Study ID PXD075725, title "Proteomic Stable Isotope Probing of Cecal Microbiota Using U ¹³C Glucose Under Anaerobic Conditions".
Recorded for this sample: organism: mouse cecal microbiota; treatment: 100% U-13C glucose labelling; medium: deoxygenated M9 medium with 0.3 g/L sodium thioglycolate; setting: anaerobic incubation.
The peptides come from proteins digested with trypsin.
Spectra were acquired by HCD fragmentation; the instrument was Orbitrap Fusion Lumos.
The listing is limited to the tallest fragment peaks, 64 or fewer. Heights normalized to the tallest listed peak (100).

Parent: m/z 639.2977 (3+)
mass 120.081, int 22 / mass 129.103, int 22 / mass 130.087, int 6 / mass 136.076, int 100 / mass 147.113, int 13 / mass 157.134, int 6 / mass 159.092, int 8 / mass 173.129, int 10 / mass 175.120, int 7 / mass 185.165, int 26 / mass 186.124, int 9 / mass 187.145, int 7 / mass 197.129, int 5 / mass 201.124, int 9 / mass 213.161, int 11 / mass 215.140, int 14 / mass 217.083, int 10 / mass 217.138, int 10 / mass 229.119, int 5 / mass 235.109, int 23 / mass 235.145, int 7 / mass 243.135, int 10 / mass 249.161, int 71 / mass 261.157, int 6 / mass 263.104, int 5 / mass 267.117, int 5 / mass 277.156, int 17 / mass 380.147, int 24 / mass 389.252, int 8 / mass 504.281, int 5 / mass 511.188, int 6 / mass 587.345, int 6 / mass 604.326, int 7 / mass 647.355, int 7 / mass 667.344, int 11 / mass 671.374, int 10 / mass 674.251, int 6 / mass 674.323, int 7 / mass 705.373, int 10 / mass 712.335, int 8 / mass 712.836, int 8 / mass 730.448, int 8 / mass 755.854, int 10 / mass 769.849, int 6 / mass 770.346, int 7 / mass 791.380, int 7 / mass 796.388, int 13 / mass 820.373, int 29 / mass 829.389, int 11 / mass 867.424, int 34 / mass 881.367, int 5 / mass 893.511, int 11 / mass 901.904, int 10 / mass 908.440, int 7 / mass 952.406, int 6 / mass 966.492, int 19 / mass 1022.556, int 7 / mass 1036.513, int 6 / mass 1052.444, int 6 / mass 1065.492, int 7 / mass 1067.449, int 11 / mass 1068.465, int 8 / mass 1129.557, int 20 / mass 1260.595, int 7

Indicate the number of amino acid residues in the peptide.
Residues: 15.

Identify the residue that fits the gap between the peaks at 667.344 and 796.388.
A gap of 129.044 fits glutamate (E), residue mass 129.043.

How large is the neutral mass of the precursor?
Neutral mass = 3 × (m/z − 1.00728) = 1914.871 Da.

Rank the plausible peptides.
IYTDYMYVAEYDKNK 99%

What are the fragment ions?
147.113 y1
261.157 y2
389.252 y3
504.281 y4
667.344 y5
796.388 y6
867.424 y7
966.492 y8
1129.557 y9
1260.595 y10
712.335 y11++
769.849 y12++
820.373 y13++
901.904 y14++
277.156 b2
129.103 y1-H2O
130.087 y1-NH3
249.161 a2
217.083 int(TD)
380.147 int(YTD)
511.188 int(TDYM)
136.076 Y immonium
712.836 y11++ iso1
770.346 y12++ iso1

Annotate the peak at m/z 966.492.
m/z 966.492 is due to y8, that is, the last 8 residues (VAEYDKNK), charge 1+.

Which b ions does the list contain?
b2.

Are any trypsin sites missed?
1: after K13.

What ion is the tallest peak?
The peak at m/z 136.076 comes from Y immonium, that is, the immonium ion of tyrosine.